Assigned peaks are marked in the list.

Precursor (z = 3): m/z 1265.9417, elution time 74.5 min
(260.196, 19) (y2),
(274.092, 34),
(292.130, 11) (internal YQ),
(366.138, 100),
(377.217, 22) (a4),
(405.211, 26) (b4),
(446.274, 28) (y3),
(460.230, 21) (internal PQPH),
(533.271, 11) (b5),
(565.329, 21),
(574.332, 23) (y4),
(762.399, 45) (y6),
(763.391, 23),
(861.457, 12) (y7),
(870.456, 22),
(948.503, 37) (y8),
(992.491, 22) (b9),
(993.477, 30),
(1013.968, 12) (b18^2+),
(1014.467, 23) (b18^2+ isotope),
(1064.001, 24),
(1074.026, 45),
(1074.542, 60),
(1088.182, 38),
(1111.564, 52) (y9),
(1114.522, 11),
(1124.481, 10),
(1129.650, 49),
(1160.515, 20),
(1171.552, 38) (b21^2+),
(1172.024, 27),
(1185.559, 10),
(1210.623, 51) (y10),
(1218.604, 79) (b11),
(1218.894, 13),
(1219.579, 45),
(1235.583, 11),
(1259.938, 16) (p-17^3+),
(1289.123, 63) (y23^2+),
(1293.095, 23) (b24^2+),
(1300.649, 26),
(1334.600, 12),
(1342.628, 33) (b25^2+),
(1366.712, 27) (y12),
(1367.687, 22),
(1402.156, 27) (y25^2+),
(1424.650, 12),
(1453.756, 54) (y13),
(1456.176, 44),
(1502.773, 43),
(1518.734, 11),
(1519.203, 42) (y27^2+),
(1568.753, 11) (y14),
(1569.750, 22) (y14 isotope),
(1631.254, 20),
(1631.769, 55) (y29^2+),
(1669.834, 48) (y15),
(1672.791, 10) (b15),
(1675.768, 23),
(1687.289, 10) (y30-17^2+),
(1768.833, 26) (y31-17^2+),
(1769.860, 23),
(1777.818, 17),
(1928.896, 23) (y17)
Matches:
  AAVYQPQPHPQ[Deamidated]PPPYGHC[Carbamidomethyl]VTDSGVVYSVGMQWLK with an M+1 precursor: 0.85
Explained intensity: 55% | Backbone bonds with an ion: 20 of 33 | Protein match: Fibronectin (FN1, P02751) | Protein's organism: Homo sapiens | Observed mass: 3794.803 Da (M+1 peak) | Order not shown by the fragments: A1-Y4, P6-Q7, P8-H9, P10-Q11, P12-Y15, G16-H17, G23-V24, G29-M30, L33-K34

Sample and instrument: Species sampled: Homo sapiens. The sample: material: depleted plasma; treatment: adalimumab; clinical group: axial spondyloarthritis, responder. Cleavage enzyme: trypsin. Mass spectrometer: Q Exactive HF.